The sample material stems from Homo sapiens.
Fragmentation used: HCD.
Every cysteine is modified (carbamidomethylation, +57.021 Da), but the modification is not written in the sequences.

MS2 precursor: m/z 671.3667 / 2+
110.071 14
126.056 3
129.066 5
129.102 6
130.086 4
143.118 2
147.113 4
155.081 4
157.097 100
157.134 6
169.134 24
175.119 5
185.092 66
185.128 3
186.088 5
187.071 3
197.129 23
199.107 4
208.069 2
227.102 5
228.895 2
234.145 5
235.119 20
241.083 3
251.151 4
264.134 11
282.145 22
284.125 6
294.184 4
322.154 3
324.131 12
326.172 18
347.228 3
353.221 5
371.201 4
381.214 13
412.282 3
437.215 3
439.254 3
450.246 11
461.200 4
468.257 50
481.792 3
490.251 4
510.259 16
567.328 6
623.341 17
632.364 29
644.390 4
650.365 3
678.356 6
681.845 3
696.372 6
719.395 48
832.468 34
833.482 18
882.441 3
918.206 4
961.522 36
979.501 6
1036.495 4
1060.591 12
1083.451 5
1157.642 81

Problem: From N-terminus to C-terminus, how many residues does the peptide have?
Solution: Residues: 13.

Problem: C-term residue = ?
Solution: K = lysine.

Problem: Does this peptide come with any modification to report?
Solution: The answer is no.

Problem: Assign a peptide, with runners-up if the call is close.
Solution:
1) SPPVEISPSTSLK	0.99

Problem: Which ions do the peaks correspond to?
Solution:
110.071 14 n/a
126.056 3 n/a
129.066 5 n/a
129.102 6 y1-H2O
130.086 4 y1-NH3
143.118 2 n/a
147.113 4 y1
155.081 4 n/a
157.097 100 a2
157.134 6 n/a
169.134 24 int. PV-CO
175.119 5 n/a
185.092 66 b2
185.128 3 n/a
186.088 5 n/a
187.071 3 n/a
197.129 23 int. PV
199.107 4 n/a
208.069 2 n/a
227.102 5 n/a
228.895 2 n/a
234.145 5 n/a
235.119 20 n/a
241.083 3 n/a
251.151 4 n/a
264.134 11 b3-H2O
282.145 22 b3
284.125 6 n/a
294.184 4 int. PPV
322.154 3 n/a
324.131 12 n/a
326.172 18 int. PVE
347.228 3 y3
353.221 5 a4
371.201 4 n/a
381.214 13 b4
412.282 3 n/a
437.215 3 n/a
439.254 3 int. PVEI
450.246 11 n/a
461.200 4 n/a
468.257 50 n/a
481.792 3 n/a
490.251 4 n/a
510.259 16 b5
567.328 6 n/a
623.341 17 b6
632.364 29 y6
644.390 4 n/a
650.365 3 n/a
678.356 6 n/a
681.845 3 n/a
696.372 6 n/a
719.395 48 y7
832.468 34 n/a
833.482 18 n/a
882.441 3 n/a
918.206 4 n/a
961.522 36 y9
979.501 6 n/a
1036.495 4 n/a
1060.591 12 y10
1083.451 5 n/a
1157.642 81 y11

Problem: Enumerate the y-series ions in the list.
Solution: y1, y3, y6, y7, y9, y10 and y11.

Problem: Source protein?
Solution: KN motif and ankyrin repeat domain-containing protein 4 (KANK4, Q5T7N3), residues 630 to 642.